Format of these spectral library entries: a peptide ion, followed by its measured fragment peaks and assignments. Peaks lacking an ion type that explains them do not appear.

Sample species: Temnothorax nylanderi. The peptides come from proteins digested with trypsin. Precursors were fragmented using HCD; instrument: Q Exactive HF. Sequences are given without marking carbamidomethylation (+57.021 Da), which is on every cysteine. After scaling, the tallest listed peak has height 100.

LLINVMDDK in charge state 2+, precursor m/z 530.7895
{129.103, 62} y1-H2O
{130.086, 21} y1-NH3
{147.114, 46} y1
{199.180, 100} a2
{227.175, 41} b2
{262.140, 42} y2
{327.204, 19} internal-INV
{377.164, 30} y3
{508.206, 39} y4
{607.274, 38} y5
{721.319, 71} y6
{834.410, 61} y7
P(correct): 0.99

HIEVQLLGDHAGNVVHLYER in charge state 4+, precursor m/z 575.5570
{175.120, 51} y1
{223.156, 92} a2
{251.151, 65} b2
{304.164, 19} y2
{359.188, 32} y5^2
{467.228, 54} y3
{479.267, 31} b4
{527.271, 20} y14^3
{580.314, 52} y4
{607.324, 44} b5
{647.842, 31} y11^2
{692.860, 45} b13^2
{717.373, 100} y5
{720.396, 30} b6
{733.857, 32} y13^2
{742.386, 26} b14^2
{790.395, 38} y14^2
{846.937, 26} y15^2
{1086.586, 31} y9
{1157.605, 21} y10
{1158.602, 22} y10 13C
P(correct): 0.99

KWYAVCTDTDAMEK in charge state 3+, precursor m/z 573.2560
{258.146, 20} y2-H2O
{276.158, 19} y2
{288.122, 19} internal-TDA
{407.194, 30} y3
{421.190, 22} internal-WYA
{478.234, 59} y4
{549.279, 100} b4
{593.263, 39} y5
{620.355, 27} a5
{648.352, 62} b5
{694.308, 53} y6
{809.340, 67} y7
{910.386, 45} y8
{1070.419, 26} y9
P(correct): 0.99